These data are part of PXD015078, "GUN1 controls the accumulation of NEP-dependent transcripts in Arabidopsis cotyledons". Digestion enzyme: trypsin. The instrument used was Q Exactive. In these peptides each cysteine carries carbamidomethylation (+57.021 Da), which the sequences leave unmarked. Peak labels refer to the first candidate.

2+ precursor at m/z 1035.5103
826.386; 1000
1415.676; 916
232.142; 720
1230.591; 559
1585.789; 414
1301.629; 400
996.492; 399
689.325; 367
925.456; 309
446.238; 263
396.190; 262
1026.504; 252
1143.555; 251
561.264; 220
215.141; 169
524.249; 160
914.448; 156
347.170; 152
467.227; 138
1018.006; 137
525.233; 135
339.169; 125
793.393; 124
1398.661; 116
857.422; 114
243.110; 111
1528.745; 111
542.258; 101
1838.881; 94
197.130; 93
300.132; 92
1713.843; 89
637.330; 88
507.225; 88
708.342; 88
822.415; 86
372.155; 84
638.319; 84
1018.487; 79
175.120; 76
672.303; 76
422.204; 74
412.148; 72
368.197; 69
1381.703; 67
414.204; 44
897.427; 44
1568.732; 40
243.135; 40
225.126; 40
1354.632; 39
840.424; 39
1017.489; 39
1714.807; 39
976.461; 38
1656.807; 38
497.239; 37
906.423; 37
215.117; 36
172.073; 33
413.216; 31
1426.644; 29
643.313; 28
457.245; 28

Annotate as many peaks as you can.
175.120 = y1 +R, 232.142 = y2 +G, 347.170 = y3 +D, 446.238 = y4 +V, 561.264 = y5 +D, 689.325 = y6 +Q, 826.386 = y7 +H, 925.456 = y8 +V, 996.492 = y9 +A, 1143.555 = y10 +F, 1230.591 = y11 +S, 1301.629 = y12 +A, 1415.676 = y13 +N, 708.342 = y13++, 1528.745 = y14 +I, 1585.789 = y15 +G, 793.393 = y15++, 1656.807 = y16 +A, 1713.843 = y17 +G, 857.422 = y17++, 914.448 = y18++ +N, 243.135 = b2 +EI, 414.204 = b4 +NG, 542.258 = b6 +AG, 840.424 = b9 +INA, 1381.703 = b14, 1838.881 = b18, 215.117 = y2-NH3, 672.303 = y6-NH3, 1398.661 = y13-NH3, 225.126 = b2-H2O, 339.169 = b3-H2O, 396.190 = b4-H2O, 467.227 = b5-H2O, 524.249 = b6-H2O, 525.233 = b6-NH3, 637.330 = b7-H2O, 638.319 = b7-NH3, 822.415 = b9-H2O, 215.141 = a2, 1026.504 = prec-H2O++, 172.073 = internal-NG, 243.110 = internal-NGA, 300.132 = internal-NGAG

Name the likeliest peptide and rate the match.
{"EINGAGINASFAVHQDVDGR": "firm"}

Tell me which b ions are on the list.
b2, b4, b6, b9, b14 and b18.